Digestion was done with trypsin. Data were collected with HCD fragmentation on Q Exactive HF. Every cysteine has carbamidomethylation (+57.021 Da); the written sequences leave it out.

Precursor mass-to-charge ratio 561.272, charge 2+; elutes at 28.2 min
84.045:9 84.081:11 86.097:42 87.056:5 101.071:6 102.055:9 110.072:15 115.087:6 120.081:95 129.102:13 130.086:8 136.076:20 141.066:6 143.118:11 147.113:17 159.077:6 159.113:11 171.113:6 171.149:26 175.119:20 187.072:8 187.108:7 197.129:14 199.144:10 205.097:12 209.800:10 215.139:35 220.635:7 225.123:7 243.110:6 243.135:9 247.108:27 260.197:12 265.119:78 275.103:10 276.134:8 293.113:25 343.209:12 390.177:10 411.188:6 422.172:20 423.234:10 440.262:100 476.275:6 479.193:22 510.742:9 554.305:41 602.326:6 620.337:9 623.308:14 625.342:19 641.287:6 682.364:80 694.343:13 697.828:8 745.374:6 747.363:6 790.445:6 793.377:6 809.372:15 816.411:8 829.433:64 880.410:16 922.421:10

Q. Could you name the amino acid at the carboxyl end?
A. R (arginine).

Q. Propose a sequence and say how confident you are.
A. EYFGANPPAR
Certainty: confident, 99%

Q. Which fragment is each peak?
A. imm E-H2O 84.05, imm N 87.06, a1 102.06, imm F 120.08, imm Y 136.08, y1 175.12, FG internal 205.10, GAN internal 243.11, a2 265.12, b2-H2O 275.10, FGA internal 276.13, b2 293.11, y3 343.21, FGAN internal 390.18, b3-H2O 422.17, y4-NH3 423.23, y4 440.26, b4-H2O 479.19, y5 554.31, y6 625.34, y7 682.36, y8 829.43

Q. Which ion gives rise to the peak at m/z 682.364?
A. The signal at m/z 682.364 corresponds to y7, namely the last 7 residues (GANPPAR), charge 1+.

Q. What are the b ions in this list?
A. b2.

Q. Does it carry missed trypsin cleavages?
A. It has none.

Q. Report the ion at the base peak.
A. m/z 440.262: y4, the last 4 residues (PPAR), charge 1+.